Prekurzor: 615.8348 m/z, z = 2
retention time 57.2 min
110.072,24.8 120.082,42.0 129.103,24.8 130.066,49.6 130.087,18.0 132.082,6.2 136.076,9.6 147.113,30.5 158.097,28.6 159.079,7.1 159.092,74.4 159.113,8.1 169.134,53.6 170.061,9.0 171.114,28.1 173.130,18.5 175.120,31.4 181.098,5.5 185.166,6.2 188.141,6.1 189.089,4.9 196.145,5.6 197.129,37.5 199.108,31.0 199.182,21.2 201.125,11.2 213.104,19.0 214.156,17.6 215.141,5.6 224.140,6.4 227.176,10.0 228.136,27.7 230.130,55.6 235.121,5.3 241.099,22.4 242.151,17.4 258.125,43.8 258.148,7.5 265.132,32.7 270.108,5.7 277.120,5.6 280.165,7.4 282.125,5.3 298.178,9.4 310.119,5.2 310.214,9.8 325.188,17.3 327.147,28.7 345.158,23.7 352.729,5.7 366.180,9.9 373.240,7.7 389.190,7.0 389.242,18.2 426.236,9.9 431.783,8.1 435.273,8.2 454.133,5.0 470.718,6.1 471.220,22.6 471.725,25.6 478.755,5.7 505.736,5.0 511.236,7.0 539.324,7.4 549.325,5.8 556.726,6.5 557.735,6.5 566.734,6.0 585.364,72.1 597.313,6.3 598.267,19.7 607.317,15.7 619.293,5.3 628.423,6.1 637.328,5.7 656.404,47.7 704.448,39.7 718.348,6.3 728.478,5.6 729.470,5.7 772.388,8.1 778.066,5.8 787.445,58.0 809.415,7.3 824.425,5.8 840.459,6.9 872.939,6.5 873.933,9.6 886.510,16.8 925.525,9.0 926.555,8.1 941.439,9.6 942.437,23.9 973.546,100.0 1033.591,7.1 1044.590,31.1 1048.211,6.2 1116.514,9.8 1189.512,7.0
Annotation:
129.103 → y1-18
130.087 → y1-17
147.113 → y1
159.092 → imm W
230.130 → a2
258.125 → b2
258.148 → y2-18
310.214 → internal-PVL
327.147 → b3-18
345.158 → b3
389.190 → internal-ASVM
389.242 → y3
478.755 → y9-17^2
585.364 → y5
607.317 → parent-17^2
656.404 → y6
787.445 → y7
824.425 → b8-18
886.510 → y8
973.546 → y9
1044.590 → y10
Candidate: WASVMAPVLEK
Confidence in the match: 99%
Other contenders: none
Formula: C57H91N13O15S
Monoisotopic mass: 1229.6478 Da
From protein: Pleckstrin homology domain-containing family G member 5 (PLEKHG5, O94827)
Protein positions: 398-408
Species: Homo sapiens
Observed mass: 1229.655 Da
Order not fixed by the main ion series: P7-V8, L9-E10

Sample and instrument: Source species: Homo sapiens. These are HCD spectra.